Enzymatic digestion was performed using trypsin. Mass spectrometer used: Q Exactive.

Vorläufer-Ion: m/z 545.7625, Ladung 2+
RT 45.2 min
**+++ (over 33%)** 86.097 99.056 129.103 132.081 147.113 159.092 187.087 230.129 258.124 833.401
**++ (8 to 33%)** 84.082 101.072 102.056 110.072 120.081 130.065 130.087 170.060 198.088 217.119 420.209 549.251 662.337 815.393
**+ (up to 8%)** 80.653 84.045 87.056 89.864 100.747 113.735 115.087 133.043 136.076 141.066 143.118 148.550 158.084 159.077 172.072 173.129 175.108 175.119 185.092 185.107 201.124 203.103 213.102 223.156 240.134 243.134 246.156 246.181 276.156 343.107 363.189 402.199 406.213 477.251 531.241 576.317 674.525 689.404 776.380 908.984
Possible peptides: {"AWGNLEGSEK": 0.99}
Modifications: none
Molecular formula: C47H71N13O17
Monoisotopic mass: 1089.5091 Da
Error: +1.2 ppm
Cleavages seen: 8 of 9
Matched peaks: 84.05: E-H2O immonium, 84.08: K-NH3 immonium, 86.10: L/I immonium, 87.06: N immonium, 102.06: E immonium, 129.10: y_1-H2O, 130.09: y_1-NH3, 147.11: y_1, 159.09: W immonium, 172.07: internal GN, 230.13: a_2, 243.13: internal LE, 258.12: b_2, 276.16: y_2, 363.19: y_3, 402.20: y_4-H2O, 420.21: y_4, 531.24: y_5-H2O, 549.25: y_5, 662.34: y_6, 776.38: y_7, 815.39: y_8-H2O, 833.40: y_8